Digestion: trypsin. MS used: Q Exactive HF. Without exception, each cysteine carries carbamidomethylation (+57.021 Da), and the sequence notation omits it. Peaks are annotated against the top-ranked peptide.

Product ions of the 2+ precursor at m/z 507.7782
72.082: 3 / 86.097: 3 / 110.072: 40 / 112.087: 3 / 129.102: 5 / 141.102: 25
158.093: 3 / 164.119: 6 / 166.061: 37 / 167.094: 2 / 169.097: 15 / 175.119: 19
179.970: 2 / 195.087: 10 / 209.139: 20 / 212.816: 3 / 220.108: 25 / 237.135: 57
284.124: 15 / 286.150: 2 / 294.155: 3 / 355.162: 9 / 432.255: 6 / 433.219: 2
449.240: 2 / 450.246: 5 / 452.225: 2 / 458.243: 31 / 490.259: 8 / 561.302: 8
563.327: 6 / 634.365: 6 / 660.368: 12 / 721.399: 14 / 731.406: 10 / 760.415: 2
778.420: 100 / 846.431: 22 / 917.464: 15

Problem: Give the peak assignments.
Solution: 72.082 (imm(V)); 86.097 (imm(L/I)); 110.072 (imm(H)); 112.087 (imm(R-NH3)); 158.093 (y(1)-NH3); 167.094 (HG-CO internal); 175.119 (y(1)); 195.087 (HG internal); 209.139 (a(2)); 237.135 (b(2)); 286.150 (y(2)-NH3); 294.155 (b(3)); 433.219 (y(3)-NH3); 449.240 (y(8)-H2O++); 450.246 (y(3)); 452.225 (b(5)); 458.243 (y(8)++); 563.327 (y(4)); 634.365 (y(5)); 721.399 (y(6)); 760.415 (y(7)-H2O); 778.420 (y(7))

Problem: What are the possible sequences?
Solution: {"VHGSAIFQR": "99%"}

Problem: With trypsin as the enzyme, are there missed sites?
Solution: Zero.

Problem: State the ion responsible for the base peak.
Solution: m/z 778.420 = y(7); the last 7 residues (GSAIFQR), charge 1+.

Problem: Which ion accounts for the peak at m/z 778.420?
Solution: The signal at m/z 778.420 corresponds to y(7), namely the last 7 residues (GSAIFQR), charge 1+.

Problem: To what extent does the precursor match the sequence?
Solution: The calculated value is m/z 507.7776, and the resulting error is +1.2 ppm.